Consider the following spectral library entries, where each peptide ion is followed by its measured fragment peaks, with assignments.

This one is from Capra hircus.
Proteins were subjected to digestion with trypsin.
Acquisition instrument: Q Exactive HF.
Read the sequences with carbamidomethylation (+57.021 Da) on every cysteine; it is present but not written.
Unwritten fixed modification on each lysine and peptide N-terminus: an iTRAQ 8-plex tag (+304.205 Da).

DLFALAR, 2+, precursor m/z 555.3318
-----
mz[112.087]=15.0 <imm(R-NH3)>
mz[147.110]=9.4
mz[157.133]=9.0 <int AL-CO>
mz[158.093]=25.8 <y1-NH3>
mz[159.105]=7.4
mz[163.112]=8.0
mz[175.119]=97.5 <y1>
mz[185.129]=10.3 <int AL>
mz[201.182]=21.5
mz[203.184]=17.6
mz[205.190]=9.7
mz[219.114]=8.2 <int FA>
mz[219.192]=7.6
mz[229.131]=25.5 <y2-NH3>
mz[246.157]=13.1 <y2>
mz[261.160]=10.3 <int LF>
mz[332.197]=17.9 <int LFA>
mz[342.216]=13.4 <y3-NH3>
mz[376.186]=19.7
mz[420.236]=84.0 <b1>
mz[430.276]=17.5 <y4>
mz[447.225]=16.8
mz[505.328]=8.4 <a2>
mz[533.321]=50.0 <b2>
mz[577.346]=22.8 <y5>
mz[652.395]=14.8 <a3>
mz[680.388]=49.2 <b3>
mz[690.430]=100.0 <y6>
mz[723.430]=8.7 <a4>
mz[751.425]=56.4 <b4>
mz[788.434]=9.4
mz[805.457]=87.0
mz[864.507]=8.7 <b5>
mz[891.482]=11.4
mz[945.537]=7.7
mz[949.551]=7.5
mz[961.548]=14.1
mz[963.554]=37.5
mz[967.560]=40.5
mz[969.563]=15.9
-----
Estimated confidence: very high

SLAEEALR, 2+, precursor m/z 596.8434
-----
mz[101.071]=7.2
mz[102.055]=12.4 <imm(E)>
mz[110.071]=22.4
mz[112.087]=9.8 <imm(R-NH3)>
mz[136.076]=13.4
mz[139.087]=11.0
mz[141.093]=7.1
mz[145.100]=11.6
mz[147.109]=14.5
mz[158.092]=20.2 <y1-NH3>
mz[159.104]=10.3
mz[163.112]=12.1
mz[165.118]=8.3
mz[175.119]=62.4 <y1>
mz[201.088]=13.3
mz[201.181]=28.9
mz[203.184]=25.8
mz[205.191]=13.0
mz[219.193]=16.5
mz[221.194]=9.8
mz[271.176]=10.8 <y2-NH3>
mz[305.211]=7.0 <intact tag>
mz[323.220]=7.9
mz[330.131]=11.0 <int AEE>
mz[359.241]=22.5 <y3>
mz[374.230]=13.2
mz[392.241]=14.5 <b1>
mz[488.285]=19.1 <y4>
mz[505.324]=11.5 <b2>
mz[576.366]=14.6 <b3>
mz[688.362]=15.8 <y6>
mz[705.404]=12.7 <b4>
mz[801.445]=17.5 <y7>
mz[834.442]=20.0 <b5>
mz[888.477]=100.0
mz[905.488]=8.9 <b6>
mz[1044.577]=8.2
mz[1046.580]=18.1
mz[1050.592]=23.9
mz[1052.586]=11.6
-----
Estimated confidence: very high

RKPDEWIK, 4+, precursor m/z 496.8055
-----
mz[110.071]=45.1
mz[129.103]=10.9
mz[130.065]=31.3
mz[141.092]=14.8
mz[145.100]=16.2
mz[147.110]=23.1
mz[149.116]=13.8
mz[153.108]=36.7
mz[157.097]=15.7
mz[159.092]=53.5 <imm(W)>
mz[159.105]=21.3
mz[163.111]=20.4
mz[175.119]=10.9
mz[187.144]=22.2
mz[201.182]=42.7
mz[203.184]=55.6
mz[205.190]=33.5
mz[219.193]=29.6
mz[221.194]=28.7
mz[223.201]=21.9
mz[231.158]=17.4 <b1^2>
mz[289.210]=13.2
mz[305.207]=20.5
mz[323.220]=11.4
mz[345.240]=21.6
mz[369.233]=100.0 <b4^3>
mz[402.916]=29.5
mz[412.248]=47.0 <b5^3>
mz[438.792]=24.8 <b2-NH3^2>
mz[444.281]=17.3
mz[451.314]=77.8 <y1>
mz[464.942]=30.4
mz[474.275]=15.4 <b6^3>
mz[544.831]=20.0 <b4-NH3^2>
mz[553.345]=43.8 <b4^2>
mz[564.398]=19.0 <y2>
mz[609.355]=15.1 <b5-NH3^2>
mz[617.868]=30.5 <b5^2>
mz[696.910]=21.5
mz[710.911]=11.0 <b6^2>
-----
Estimated confidence: high

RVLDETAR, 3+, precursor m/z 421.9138
-----
mz[110.071]=35.8
mz[112.087]=24.6 <imm(R-NH3)>
mz[129.102]=19.7
mz[141.093]=12.4
mz[145.100]=16.3
mz[147.109]=12.9
mz[153.108]=79.0
mz[157.097]=10.4
mz[158.093]=38.6 <y1-NH3>
mz[159.104]=18.6
mz[163.097]=9.7
mz[163.111]=16.6
mz[175.119]=100.0 <y1>
mz[183.639]=9.6
mz[201.183]=14.7
mz[203.184]=15.8
mz[229.129]=13.8 <y2-NH3>
mz[231.158]=26.0 <b1^2>
mz[246.156]=10.6 <y2>
mz[266.696]=9.9
mz[274.188]=52.6
mz[276.168]=35.7
mz[323.236]=14.9
mz[347.205]=14.7 <y3>
mz[394.749]=85.3 <b4^2>
mz[444.283]=60.7
mz[445.278]=19.0
mz[458.235]=14.9 <y4-H2O>
mz[459.271]=33.2 <b5^2>
mz[476.244]=33.2 <y4>
mz[491.258]=23.2
mz[495.299]=10.1
mz[495.798]=23.7
mz[543.356]=23.7 <b2-NH3>
mz[591.276]=27.5 <y5>
mz[604.341]=17.2
mz[685.398]=9.9
mz[704.361]=19.1 <y6>
mz[803.437]=14.8 <y7>
mz[847.480]=10.0
-----
Estimated confidence: very high

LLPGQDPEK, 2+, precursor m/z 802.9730
-----
mz[139.087]=9.4
mz[141.091]=9.6
mz[141.104]=3.5
mz[143.110]=4.5
mz[145.101]=9.6
mz[147.109]=17.2
mz[149.116]=9.0
mz[157.097]=3.0
mz[159.104]=3.4
mz[163.111]=3.8
mz[201.182]=17.2
mz[203.184]=14.4
mz[205.190]=10.9
mz[219.193]=9.9
mz[221.194]=8.4
mz[223.201]=5.7
mz[227.103]=2.9 <int PE>
mz[283.141]=4.8 <int PGQ>
mz[304.225]=7.2
mz[305.208]=17.7 <intact tag>
mz[373.208]=3.0
mz[390.298]=14.2 <a1>
mz[398.167]=15.2 <int PGQD>
mz[417.298]=5.1
mz[418.292]=100.0 <b1>
mz[451.314]=20.5 <y1>
mz[459.225]=2.6
mz[503.382]=10.3 <a2>
mz[511.253]=2.9
mz[531.378]=35.0 <b2>
mz[580.354]=3.0 <y2>
mz[677.409]=61.0 <y3>
mz[770.371]=6.2
mz[792.436]=3.0 <y4>
mz[856.384]=3.5
mz[928.538]=7.5 <b6>
mz[977.513]=3.2 <y6>
mz[1074.568]=16.6 <y7>
mz[1187.650]=2.8 <y8>
mz[1300.727]=4.2
-----
Estimated confidence: very high